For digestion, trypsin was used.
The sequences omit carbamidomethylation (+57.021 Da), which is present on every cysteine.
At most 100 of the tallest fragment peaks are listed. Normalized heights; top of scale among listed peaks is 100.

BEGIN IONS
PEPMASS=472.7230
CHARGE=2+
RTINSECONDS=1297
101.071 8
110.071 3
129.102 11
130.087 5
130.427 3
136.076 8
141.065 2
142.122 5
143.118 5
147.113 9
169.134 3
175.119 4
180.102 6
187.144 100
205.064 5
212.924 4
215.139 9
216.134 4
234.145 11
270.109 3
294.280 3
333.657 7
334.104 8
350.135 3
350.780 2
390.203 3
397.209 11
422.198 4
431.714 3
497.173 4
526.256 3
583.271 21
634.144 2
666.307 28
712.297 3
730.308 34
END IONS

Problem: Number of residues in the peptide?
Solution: It has 8 residues.

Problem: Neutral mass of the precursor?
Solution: That works out to 943.431 Da: (m/z − 1.00728) × 2.

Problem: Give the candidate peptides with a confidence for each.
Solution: TLM[+15.9949]GEYSK [confident, 99%]

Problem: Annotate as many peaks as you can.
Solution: y1-H2O at 129.102 | y1-NH3 at 130.087 | immonium Y at 136.076 | y1 at 147.113 | a2 at 187.144 | M[+15.9949]G internal at 205.064 | b2 at 215.139 | y2-H2O at 216.134 | y2 at 234.145 | M[+15.9949]GE internal at 334.104 | GEY internal at 350.135 | y7-CH4SO^2 at 390.203 | y3 at 397.209 | y7^2 at 422.198 | M[+15.9949]GEY internal at 497.173 | y4 at 526.256 | y5 at 583.271 | y6-CH4SO at 666.307 | y6-H2O at 712.297 | y6 at 730.308

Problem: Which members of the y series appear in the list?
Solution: y1, y2, y3, y4, y5, y6 and y7.